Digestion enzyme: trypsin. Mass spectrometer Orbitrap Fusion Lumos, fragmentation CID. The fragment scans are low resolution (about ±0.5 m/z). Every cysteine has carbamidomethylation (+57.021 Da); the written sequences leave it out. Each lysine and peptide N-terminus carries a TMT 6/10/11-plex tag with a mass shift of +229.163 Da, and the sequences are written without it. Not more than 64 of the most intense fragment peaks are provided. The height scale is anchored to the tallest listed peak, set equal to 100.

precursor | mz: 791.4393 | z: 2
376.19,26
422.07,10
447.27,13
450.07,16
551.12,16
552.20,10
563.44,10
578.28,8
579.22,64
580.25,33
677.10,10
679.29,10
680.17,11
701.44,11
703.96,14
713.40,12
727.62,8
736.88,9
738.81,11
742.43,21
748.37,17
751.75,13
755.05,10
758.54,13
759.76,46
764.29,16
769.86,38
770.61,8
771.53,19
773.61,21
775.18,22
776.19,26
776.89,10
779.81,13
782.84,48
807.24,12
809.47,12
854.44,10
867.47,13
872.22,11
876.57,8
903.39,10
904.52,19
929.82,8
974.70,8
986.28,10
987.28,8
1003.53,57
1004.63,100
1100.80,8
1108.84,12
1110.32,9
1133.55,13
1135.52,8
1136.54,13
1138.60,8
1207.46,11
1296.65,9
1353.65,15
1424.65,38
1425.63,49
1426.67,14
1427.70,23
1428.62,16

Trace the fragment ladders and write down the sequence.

Charge 2+ and m/z 791.4393 put the neutral mass of the precursor at 1580.864 Da.

Series: y; read from: C-terminus; start: water plus a proton (19.018):
y1 376.19: +357.17 = K(+229.16)
y2 447.27: +71.08 = A
y3 578.28: +131.01 = M
y4 679.29: +101.01 = T
y5 807.24: +127.95 = Q
y7 1003.53: +196.29 = a gap, perhaps P + V
Subtracting the last y ion from MH+: 578.34 = a gap, perhaps W + Y, after taking off the terminal +229.16

Take a proton (1.007) as the start and read the b series from the N-terminus:
b2 450.07: +449.06 = a gap, perhaps G + Y, after taking off the terminal +229.16
b3 579.22: +129.15 = E
b5 775.18: +195.96 = a gap, perhaps P + V
b6 903.39: +128.21 = Q
b7 1004.63: +101.24 = T
b8 1135.52: +130.89 = M
Final b -> MH+ less water: 428.34 = a gap, perhaps A + K(+229.16)

Partial sequence: (449.06 Da)E(195.96 Da)QTMAK.

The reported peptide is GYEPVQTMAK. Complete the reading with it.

The gap of 449.06 is (tmt)-GY, calculated 449.248.
The gap of 195.96 is PV, calculated 196.121.
The peptide's calculated mass is 1580.864 Da.

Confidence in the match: 99%
Peak identities: 376.19 = y(1)+; 422.07 = a(2)+; 447.27 = y(2)+; 450.07 = b(2)+; 551.12 = a(3)+; 578.28 = y(3)+; 579.22 = b(3)+; 679.29 = y(4)+; 775.18 = b(5)+; 782.84 = p-H2O++; 807.24 = y(5)+; 903.39 = b(6)+; 1003.53 = y(7)+; 1004.63 = b(7)+; 1135.52 = b(8)+